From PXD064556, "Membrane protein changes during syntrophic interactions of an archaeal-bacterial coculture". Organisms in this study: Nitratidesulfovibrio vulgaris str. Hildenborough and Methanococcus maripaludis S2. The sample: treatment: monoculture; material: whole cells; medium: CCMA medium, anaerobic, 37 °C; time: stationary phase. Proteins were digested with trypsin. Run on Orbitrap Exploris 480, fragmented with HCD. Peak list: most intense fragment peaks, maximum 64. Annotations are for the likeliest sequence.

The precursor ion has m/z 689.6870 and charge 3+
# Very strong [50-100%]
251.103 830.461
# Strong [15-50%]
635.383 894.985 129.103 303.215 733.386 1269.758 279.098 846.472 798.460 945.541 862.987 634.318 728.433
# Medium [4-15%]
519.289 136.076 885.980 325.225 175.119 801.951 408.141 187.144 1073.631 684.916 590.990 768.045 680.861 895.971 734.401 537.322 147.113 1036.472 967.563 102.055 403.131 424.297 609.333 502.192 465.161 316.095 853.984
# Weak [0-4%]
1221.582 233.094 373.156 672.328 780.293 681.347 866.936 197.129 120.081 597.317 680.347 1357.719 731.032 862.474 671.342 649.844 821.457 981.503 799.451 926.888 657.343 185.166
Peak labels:
102.055,Imm-E
136.076,Imm-Y
175.119,y1
197.129,int(VP)
251.103,a2
279.098,b2
303.215,y2
325.225,int(PVK)
408.141,b3
465.161,b4
519.289,y4
537.322,y9²⁺
634.318,y5
635.383,y11²⁺
684.916,y12²⁺
728.433,y13²⁺
733.386,y6
780.293,b7-H2O
798.460,y15-CH4SO²⁺
801.951,y14²⁺
821.457,y15-H2O²⁺
830.461,y15²⁺
846.472,y7
862.987,y16-CH4SO²⁺
885.980,y16-H2O²⁺
894.985,y16²⁺
945.541,y8
1073.631,y9
1221.582,b11
1269.758,y11
Potential peptides:
1. DYEGM[+15.9949]SVPVKVIVDTDKR: confident, 99%
Formula: C89H147N23O31S; Theoretical neutral mass: 2066.0354 Da; Error: +1.8 ppm; Share of listed intensity explained: 77%; Bond coverage: 14 of 17; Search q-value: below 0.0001; Protein match: Large ribosomal subunit protein uL11 (rpl11, P62445); Organism: Methanococcus maripaludis; Precursor neutral mass: 2066.039 Da; Residues the ladder does not order: D1-Y2, P8-V9, T15-D16